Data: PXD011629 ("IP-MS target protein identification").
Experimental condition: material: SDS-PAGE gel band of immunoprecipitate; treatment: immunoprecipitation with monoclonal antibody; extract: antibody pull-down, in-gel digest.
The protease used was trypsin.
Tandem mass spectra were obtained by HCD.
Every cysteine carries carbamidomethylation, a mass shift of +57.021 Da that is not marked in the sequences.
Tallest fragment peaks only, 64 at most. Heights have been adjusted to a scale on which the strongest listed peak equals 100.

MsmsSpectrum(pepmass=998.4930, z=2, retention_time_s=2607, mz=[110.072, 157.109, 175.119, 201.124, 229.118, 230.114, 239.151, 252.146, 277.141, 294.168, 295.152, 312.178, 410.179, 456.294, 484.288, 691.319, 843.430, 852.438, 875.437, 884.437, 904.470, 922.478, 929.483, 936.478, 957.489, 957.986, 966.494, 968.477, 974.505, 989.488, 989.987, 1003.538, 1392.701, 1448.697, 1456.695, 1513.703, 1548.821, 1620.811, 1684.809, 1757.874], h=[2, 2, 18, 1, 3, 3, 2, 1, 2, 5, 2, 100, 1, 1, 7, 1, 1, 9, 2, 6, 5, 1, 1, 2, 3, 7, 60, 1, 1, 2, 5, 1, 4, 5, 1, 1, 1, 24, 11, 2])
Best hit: VEVRPM[Oxidation]MYVALTYDHR
Assignment confidence: 0.55
Other candidates: VEVRPMM[Oxidation]YVALTYDHR, 0.35
Ion assignments for the first candidate:
  110.07 imm. H
  157.11 y1-H2O
  175.12 y1
  201.12 a2
  229.12 b2
  294.17 y2-H2O
  295.15 y2-NH3
  312.18 y2
  410.18 y3-NH3
  456.29 a4
  484.29 b4
  691.32 y5
  852.44 y14-CH4SO^2
  875.44 y7
  884.44 y14^2
  966.49 precursor-CH4SO^2
  974.51 y8
  989.49 precursor-H2O^2
  989.99 precursor-NH3^2
  1448.70 y12-CH4SO
  1620.81 b14-CH4SO
  1684.81 b14
  1757.87 b15-CH4SO